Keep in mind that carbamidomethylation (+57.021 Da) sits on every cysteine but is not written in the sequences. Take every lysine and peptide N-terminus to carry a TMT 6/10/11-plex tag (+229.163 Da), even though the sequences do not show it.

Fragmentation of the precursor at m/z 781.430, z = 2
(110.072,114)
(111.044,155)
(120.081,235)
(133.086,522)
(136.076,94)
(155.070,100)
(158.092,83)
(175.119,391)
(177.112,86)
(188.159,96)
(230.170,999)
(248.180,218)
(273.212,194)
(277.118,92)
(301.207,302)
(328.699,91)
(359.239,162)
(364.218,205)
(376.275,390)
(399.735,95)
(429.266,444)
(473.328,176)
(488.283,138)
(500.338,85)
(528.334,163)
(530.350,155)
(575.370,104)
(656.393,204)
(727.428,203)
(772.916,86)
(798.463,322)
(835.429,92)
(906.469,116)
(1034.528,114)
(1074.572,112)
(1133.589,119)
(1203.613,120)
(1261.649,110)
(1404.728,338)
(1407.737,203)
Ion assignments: 175.12 (y1), 359.24 (y3), 488.28 (y4), 835.43 (y7), 906.47 (y8), 1034.53 (y9), 1133.59 (y10), 1261.65 (y11), 301.21 (b1), 429.27 (b2), 528.33 (b3), 656.39 (b4), 727.43 (b5), 798.46 (b6), 1074.57 (b8), 1203.61 (b9), 158.09 (y1-NH3), 273.21 (a1), 500.34 (a3), 772.92 (parent-NH3++), 277.12 (FE internal), 120.08 (imm F), 230.17 (whole tag)
Sequence: AQVQAAFEEIAR
Confidence in the match: near certain
Modified residues: only the fixed ones
Molecular formula: C66[13C]4H113N18[15N]O21
Bond coverage: 9 of 11
Measured neutral mass: 1560.845 Da
Stretches of unproven order: F7-E8, I10-A11

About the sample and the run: The digestion used trypsin.